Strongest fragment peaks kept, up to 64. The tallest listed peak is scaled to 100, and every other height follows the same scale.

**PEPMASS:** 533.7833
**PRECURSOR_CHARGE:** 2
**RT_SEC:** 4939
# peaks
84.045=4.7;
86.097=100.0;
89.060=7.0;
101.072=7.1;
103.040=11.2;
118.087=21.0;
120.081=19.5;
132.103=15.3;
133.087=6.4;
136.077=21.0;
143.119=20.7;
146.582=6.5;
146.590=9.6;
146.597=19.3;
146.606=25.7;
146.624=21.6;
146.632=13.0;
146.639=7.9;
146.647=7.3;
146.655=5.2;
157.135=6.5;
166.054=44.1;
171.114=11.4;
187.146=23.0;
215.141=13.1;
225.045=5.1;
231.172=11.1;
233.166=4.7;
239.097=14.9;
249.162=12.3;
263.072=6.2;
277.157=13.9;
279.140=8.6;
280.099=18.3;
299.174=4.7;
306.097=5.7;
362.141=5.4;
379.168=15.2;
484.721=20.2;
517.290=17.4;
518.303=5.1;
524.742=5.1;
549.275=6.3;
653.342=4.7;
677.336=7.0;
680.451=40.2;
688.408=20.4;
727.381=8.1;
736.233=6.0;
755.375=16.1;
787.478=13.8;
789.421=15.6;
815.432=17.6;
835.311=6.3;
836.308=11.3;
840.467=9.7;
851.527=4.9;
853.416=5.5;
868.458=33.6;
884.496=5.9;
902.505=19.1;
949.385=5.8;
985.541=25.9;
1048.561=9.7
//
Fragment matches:
immonium L/I 86.097
y1 166.054
immonium Y 136.077
b6 688.408
y2 280.099
y3 379.168
b2 277.157
b7 787.478
a2 249.162
immonium Q 101.072
y6 677.336
y5 549.275
y2-NH3 263.072
b8-NH3 884.496
y3-NH3 362.141
b4 518.303
internal IQG 299.174
immonium Q-NH3 84.045
Peptide: YLIQGLVNM(ox)
Reliability: very high
Modifications: oxidation on M9; Elemental formula: C48H79N11O14S; Precursor mass error: -0.8 ppm; Share of listed intensity explained: 34%; Bonds covered: 6 of 8; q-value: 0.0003; Neutral mass: 1065.552 Da; Order not fixed by the main ion series: Y1-L2, G5-L6
Probable co-eluting peptide: TLAEFQVIM(ox) (2+), giving b2 215.141, y2 279.140, y5 653.342, b7 789.421, y7 853.416, b8 902.505

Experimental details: The analysed material came from Homo sapiens. Sample details: run type: fraction series; strain: SK-N-MC expressing HLA-A*02:01; material: cells; health: Ewing sarcoma; treatment: untreated; extract: HLA class I peptides (bb7.2 immunoprecipitation); fraction: 3. Protease: none. Tandem mass spectra were obtained on Orbitrap Fusion.